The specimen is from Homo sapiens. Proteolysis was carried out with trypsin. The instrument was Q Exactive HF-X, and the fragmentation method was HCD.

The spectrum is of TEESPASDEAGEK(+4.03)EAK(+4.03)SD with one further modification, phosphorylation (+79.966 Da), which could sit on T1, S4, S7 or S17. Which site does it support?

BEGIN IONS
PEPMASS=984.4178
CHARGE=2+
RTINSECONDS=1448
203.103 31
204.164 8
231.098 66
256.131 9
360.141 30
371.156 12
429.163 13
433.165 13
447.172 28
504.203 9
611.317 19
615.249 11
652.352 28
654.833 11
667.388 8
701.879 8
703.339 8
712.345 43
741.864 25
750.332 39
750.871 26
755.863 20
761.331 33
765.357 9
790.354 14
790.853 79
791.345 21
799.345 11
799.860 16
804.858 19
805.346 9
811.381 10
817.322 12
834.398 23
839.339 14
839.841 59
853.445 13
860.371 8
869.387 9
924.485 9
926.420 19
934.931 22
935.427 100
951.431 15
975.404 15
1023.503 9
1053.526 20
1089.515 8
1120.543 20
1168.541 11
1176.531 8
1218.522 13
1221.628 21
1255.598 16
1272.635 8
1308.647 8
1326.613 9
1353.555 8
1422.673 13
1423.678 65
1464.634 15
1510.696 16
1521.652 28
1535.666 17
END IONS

The site is S17, that is, TEESPASDEAGEK(+4.03)EAK(+4.03)S(+79.97)D. The observation of b16(2+) at 834.398, b14 at 1464.634 and b15 at 1535.666 is consistent with S17 and inconsistent with S7. The observation of b4 at 447.172, y14(2+) at 761.331 and y14 at 1521.652 is consistent with S17 and inconsistent with S4. A modification at S17 accounts for b2 at 231.098, b3 at 360.141 and y14(2+) at 761.331, whereas one at T1 does not.

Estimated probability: 99%
Peaks accounted for: 433.165: y3; 504.203: y4; 765.357: y6; 951.431: y8; 1353.555: y12; 1521.652: y14; 761.331: y14(2+); 804.858: y15(2+); 231.098: b2; 360.141: b3; 447.172: b4; 817.322: b8; 1464.634: b14; 1535.666: b15; 834.398: b16(2+); 667.388: y6-H3PO4; 853.445: y8-H3PO4; 924.485: y9-H3PO4; 1053.526: y10-H3PO4; 1168.541: y11-H3PO4; 1255.598: y12-H3PO4; 1326.613: y13-H3PO4; 1423.678: y14-H3PO4; 712.345: y14-H3PO4(2+); 1510.696: y15-H3PO4; 755.863: y15-H3PO4(2+); 860.371: y16-H2O(2+); 429.163: b4-H2O; 203.103: a2; 935.427: p-H3PO4(2+); 975.404: p-H2O(2+); 204.164: int(AK(+4.03)); 256.131: int(SPA); 371.156: int(PASD)